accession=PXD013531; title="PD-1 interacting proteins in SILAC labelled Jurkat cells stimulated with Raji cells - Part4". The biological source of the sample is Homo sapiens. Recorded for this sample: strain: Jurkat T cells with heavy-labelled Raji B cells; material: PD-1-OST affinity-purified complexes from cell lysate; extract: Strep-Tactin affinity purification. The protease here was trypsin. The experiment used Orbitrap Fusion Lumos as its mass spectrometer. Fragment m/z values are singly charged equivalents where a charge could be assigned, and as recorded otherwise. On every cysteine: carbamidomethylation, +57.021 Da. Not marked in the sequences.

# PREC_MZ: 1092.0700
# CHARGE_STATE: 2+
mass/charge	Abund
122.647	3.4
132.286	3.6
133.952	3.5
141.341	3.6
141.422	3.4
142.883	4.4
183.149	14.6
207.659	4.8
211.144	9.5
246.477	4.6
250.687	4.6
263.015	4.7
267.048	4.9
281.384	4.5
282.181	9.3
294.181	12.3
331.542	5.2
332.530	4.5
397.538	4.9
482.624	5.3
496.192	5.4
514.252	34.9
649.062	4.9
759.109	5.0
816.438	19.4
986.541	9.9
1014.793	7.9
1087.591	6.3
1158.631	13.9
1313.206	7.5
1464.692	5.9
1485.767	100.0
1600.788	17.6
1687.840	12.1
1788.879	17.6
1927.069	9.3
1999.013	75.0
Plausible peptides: {"LAPITSDPTEATAVGAVEASFK[Label:13C(6)15N(2)]": "90%"}
Mods: a heavy SILAC label on K22 | Calculated monoisotopic mass: 2182.1249 Da | Precursor error: +0.3 ppm | Matched intensity: 73% | Bond coverage: 10 of 21 | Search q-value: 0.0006 | Order not fixed by the main ion series: L1-A2, P8-E10, A13-V14, G15-K22
Fragment ions:
ion	m/z
y8	816.44
y10	986.54
y11	1087.59
y12	1158.63
y15	1485.77
y16	1600.79
y17	1687.84
y18	1788.88
y20	1999.01
b3	282.18
internal PI-CO	183.15
internal PI	211.14
internal PITSD	514.25